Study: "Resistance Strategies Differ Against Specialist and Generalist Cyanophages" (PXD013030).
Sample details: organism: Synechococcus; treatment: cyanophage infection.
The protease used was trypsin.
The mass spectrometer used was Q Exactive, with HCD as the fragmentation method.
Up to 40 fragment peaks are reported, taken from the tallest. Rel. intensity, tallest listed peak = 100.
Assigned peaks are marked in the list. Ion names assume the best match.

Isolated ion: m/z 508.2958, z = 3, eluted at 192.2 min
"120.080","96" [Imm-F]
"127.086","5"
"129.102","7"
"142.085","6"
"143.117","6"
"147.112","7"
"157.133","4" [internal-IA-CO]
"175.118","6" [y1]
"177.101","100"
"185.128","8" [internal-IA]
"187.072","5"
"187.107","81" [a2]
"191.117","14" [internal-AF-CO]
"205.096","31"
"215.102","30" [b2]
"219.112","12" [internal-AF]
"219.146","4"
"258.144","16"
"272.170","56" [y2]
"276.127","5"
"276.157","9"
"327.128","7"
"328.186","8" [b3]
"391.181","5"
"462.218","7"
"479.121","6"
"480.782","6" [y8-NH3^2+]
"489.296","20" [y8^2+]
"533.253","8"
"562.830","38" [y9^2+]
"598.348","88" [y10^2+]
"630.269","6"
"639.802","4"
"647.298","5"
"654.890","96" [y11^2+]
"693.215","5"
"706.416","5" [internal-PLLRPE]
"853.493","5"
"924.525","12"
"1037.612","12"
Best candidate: DVIAFPLLRPEPR, probability 99%
Chemical formula: C71H115N19O18 | Calculated mass: 1521.8667 Da | Precursor mass error: -0.8 ppm | Intensity explained: 67% | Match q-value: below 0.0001 | Order taken from the database: D1-V2, P6-E11